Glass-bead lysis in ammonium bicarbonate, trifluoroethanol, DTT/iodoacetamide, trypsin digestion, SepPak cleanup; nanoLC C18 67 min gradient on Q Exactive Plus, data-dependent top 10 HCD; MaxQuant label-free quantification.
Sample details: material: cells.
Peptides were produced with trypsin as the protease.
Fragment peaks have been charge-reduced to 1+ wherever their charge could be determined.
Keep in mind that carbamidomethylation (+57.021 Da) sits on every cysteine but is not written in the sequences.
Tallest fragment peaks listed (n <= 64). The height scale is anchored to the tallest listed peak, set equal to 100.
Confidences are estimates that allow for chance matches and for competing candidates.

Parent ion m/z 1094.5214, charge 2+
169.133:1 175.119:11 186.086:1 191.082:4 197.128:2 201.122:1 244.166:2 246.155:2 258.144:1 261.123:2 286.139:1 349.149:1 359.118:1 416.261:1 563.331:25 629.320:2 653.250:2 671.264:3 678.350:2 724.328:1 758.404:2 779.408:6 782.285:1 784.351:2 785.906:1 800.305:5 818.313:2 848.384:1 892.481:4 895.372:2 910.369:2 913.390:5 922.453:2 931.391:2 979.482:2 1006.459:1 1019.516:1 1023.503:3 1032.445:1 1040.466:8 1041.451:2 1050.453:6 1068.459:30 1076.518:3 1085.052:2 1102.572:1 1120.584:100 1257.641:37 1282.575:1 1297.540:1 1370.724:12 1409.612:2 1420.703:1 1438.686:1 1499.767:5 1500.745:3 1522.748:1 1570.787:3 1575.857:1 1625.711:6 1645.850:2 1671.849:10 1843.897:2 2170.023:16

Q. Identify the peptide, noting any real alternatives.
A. GTGEGDTAELHPMLTDFGIAR [99%]

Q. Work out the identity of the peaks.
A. 1120.584 (y10) | 1257.641 (y11) | 1068.459 (b11) | 563.331 (y5) | 1370.724 (y12) | 175.119 (y1) | 1671.849 (y15) | 1040.466 (a11) | 779.408 (y7) | 1050.453 (b11-18) | 1625.711 (b16) | 1499.767 (y13) | 800.305 (b9-18) | 913.390 (b10-18) | 892.481 (y8) | 671.264 (b8-18) | 1570.787 (y14) | 1843.897 (y17) | 629.320 (y11^2) | 931.391 (b10) | 818.313 (b9) | 246.155 (y2) | 678.350 (y6) | 922.453 (y17^2) | 359.118 (int. GEGD) | 1102.572 (y10-18) | 785.906 (y14^2) | 416.261 (y4)